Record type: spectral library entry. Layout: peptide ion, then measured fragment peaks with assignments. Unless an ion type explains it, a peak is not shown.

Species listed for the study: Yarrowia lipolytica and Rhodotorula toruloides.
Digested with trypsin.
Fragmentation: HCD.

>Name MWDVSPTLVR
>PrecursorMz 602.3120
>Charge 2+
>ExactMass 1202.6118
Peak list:
159.0912  5 <imm(W)>; 175.1185  4 <y1>;
274.1871  1 <y2>; 290.1320  46 <a2>;
302.1133  9 <internal-WD>; 318.1270  22 <b2>;
401.1831  2 <internal-WDV>; 433.1540  29 <b3>;
488.2142  1 <internal-WDVS>; 504.2274  4 <a4>;
528.2802  6 <y9-NH3++>; 532.2214  3 <b4>;
536.7929  3 <y9++>; 585.3721  28 <y5>;
619.2542  2 <b5>; 672.4039  51 <y6>;
771.4719  32 <y7>; 868.4860  2 <y8-H2O>;
886.4982  100 <y8>; 1072.5769  15 <y9>
Confidence in the match: 99%

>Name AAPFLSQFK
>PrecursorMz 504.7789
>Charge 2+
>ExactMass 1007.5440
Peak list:
115.0863  7 <a2>; 120.0805  3 <imm(F)>;
129.1020  2 <y1-H2O>; 130.0862  1 <y1-NH3>;
143.0813  4 <b2>; 147.1126  3 <y1>;
217.1336  17 <internal-PF-CO>; 245.1286  12 <internal-PF>;
294.1816  3 <y2>; 358.2127  3 <internal-PFL>;
422.2411  1 <y3>; 433.7430  100 <y7++>;
469.2608  2 <y8++>; 509.2727  10 <y4>;
573.3035  1 <internal-PFLSQ>; 622.3566  27 <y5>;
720.3718  1 <internal-PFLSQF>; 769.4244  22 <y6>;
866.4764  16 <y7>
Confidence in the match: 99%

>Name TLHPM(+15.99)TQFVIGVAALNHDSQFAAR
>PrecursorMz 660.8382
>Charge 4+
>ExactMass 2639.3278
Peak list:
110.0701  2 <imm(H)>; 120.0795  12 <imm(F)>;
171.1119  2 <internal-IG>; 175.1174  2 <y1>;
219.1482  2 <internal-FV-CO>; 228.1330  3 <internal-LN>;
230.1129  1 <internal-TQ>; 246.1555  1 <y2>;
247.1445  1 <internal-FV>; 270.1791  2 <internal-VIG>;
299.1705  3 <internal-ALN>; 317.1921  2 <y3>;
352.1960  2 <b3>; 404.1927  4 <b7-H2O++>;
413.1985  8 <b7++>; 464.2600  2 <y4>;
466.2211  3 <y8++>; 477.7276  5 <b8-H2O++>;
478.2216  2 <b8-NH3++>; 486.7324  16 <b8++>;
523.2425  6 <y9++>; 523.9403  1 <y15+++>;
527.2628  1 <b9-H2O++>; 536.2673  8 <b9++>;
571.2735  2 <y10-NH3++>; 579.7853  8 <y10++>;
592.8047  1 <b10++>; 596.2851  2 <b5>;
606.7880  2 <y11-NH3++>; 615.3036  19 <y11++>;
621.3197  5 <b11++>; 641.8153  1 <y12-H2O++>;
642.3096  3 <y12-NH3++>; 650.8220  38 <y12++>;
670.8505  1 <b12++>; 679.3465  6 <y6>;
697.3334  1 <b6>; 700.3561  19 <y13++>;
719.8668  2 <y14-H2O++>; 720.3508  8 <y14-NH3++>;
728.8669  100 <y14++>; 776.4003  1 <y15-H2O++>;
776.8953  5 <y15-NH3++>; 785.4088  71 <y15++>;
794.3769  7 <y7>; 807.3875  2 <b7-H2O>;
825.3906  18 <b7>; 834.9424  14 <y16++>;
908.4726  9 <y17++>; 931.4363  8 <y8>;
972.4589  41 <b8>; 1007.5310  3 <b9-CH4SO>;
1043.5348  1 <a9>; 1045.4781  13 <y9>;
1071.5277  35 <b9>; 1158.5615  5 <y10>;
1184.6100  2 <b10>; 1229.6069  3 <y11>;
1241.6288  5 <b11>; 1300.6301  2 <y12>
Confidence in the match: 99%

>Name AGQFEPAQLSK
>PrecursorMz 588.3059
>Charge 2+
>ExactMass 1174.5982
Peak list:
120.0806  3 <imm(F)>; 129.0657  14 <b2>;
129.1021  3 <y1-H2O>; 130.0860  1 <y1-NH3>;
147.1126  4 <y1>; 169.0979  1 <internal-PA>;
186.0873  10 <internal-GQ>; 216.1345  1 <y2-H2O>;
229.1296  5 <a3>; 234.1449  11 <y2>;
248.1398  2 <internal-QF-CO>; 249.1241  2 <internal-FE-CO>;
257.1246  29 <b3>; 259.1080  3 <internal-FE-H2O>;
276.1345  2 <internal-QF>; 277.1190  7 <internal-FE>;
297.1563  12 <internal-PAQ>; 322.1931  6 <y6++>;
333.1573  3 <internal-GQF>; 347.2296  8 <y3>;
376.1984  5 <a4>; 387.1673  2 <b4-NH3>;
404.1933  7 <b4>; 405.1785  2 <internal-QFE>;
410.2408  6 <internal-PAQL>; 457.2792  1 <y4-H2O>;
458.2604  2 <y4-NH3>; 462.1985  1 <internal-GQFE>;
475.2880  5 <y4>; 497.2729  4 <internal-PAQLS>;
505.2415  1 <a5>; 515.2734  18 <y9-H2O++>;
516.2086  3 <b5-NH3>; 524.2761  3 <y9++>;
533.2370  6 <b5>; 544.2784  2 <y10-NH3++>;
546.3252  4 <y5>; 579.3019  3 <precursor-H2O++>;
579.7902  2 <precursor-NH3++>; 625.3671  2 <y6-H2O>;
626.3478  2 <y6-NH3>; 643.3787  100 <y6>;
683.3117  1 <b7-H2O>; 754.4101  14 <y7-H2O>;
772.4206  32 <y7>; 829.3863  1 <b8>;
901.4832  2 <y8-H2O>; 919.4883  62 <y8>;
1030.5214  4 <y9-NH3>
Confidence in the match: 99%

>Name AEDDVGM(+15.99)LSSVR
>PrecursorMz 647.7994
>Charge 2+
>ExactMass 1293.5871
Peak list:
112.0862  3 <imm(R-NH3)>; 158.0912  4 <y1-NH3>;
173.0908  25 <a2>; 175.1178  24 <y1>;
187.1073  3 <internal-SV>; 201.0857  41 <b2>;
231.0604  3 <internal-DD>; 272.1230  16 <internal-DVG>;
274.1875  2 <y2>; 316.1143  14 <b3>;
330.1288  5 <internal-DDV>; 342.0931  4 <internal-EDD-H2O>;
360.1032  3 <internal-EDD>; 361.2179  8 <y3>;
387.1522  2 <internal-DDVG>; 405.1765  5 <internal-GM(+15.99)LS>;
413.1274  4 <b4-H2O>; 431.1398  20 <b4>;
432.7293  2 <y8++>; 448.2505  18 <y4>;
502.2122  10 <a5>; 530.2074  7 <b5>;
547.7565  3 <y10++>; 561.3350  14 <y5>;
615.7993  6 <precursor-CH4SO++>; 638.7964  4 <precursor-H2O++>;
644.3702  5 <y6-CH4SO>; 701.3933  30 <y7-CH4SO>;
708.3698  8 <y6>; 765.3904  100 <y7>;
800.4605  7 <y8-CH4SO>; 864.4614  16 <y8>;
915.4844  7 <y9-CH4SO>; 979.4853  15 <y9>;
1030.5076  14 <y10-CH4SO>; 1094.5103  40 <y10>
Confidence in the match: 99%